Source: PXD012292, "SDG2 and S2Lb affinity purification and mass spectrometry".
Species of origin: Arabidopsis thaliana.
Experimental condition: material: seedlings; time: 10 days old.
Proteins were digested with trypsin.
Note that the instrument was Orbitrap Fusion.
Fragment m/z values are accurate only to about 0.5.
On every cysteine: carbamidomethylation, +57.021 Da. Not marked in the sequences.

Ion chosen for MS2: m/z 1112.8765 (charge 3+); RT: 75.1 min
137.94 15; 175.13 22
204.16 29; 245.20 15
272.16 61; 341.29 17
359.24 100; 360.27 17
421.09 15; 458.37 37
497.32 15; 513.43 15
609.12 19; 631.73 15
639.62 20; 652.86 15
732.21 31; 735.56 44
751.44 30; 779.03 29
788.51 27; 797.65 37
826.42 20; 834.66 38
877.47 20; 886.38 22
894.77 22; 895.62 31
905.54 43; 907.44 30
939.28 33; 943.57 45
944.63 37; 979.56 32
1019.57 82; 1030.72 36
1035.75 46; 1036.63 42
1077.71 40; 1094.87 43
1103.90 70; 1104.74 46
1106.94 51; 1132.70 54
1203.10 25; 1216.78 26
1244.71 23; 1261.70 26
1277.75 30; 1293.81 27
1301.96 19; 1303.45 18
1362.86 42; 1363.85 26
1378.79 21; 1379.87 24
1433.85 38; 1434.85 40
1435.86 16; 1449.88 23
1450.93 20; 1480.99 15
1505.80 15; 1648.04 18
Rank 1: unidentified
Precursor neutral mass: 3335.608 Da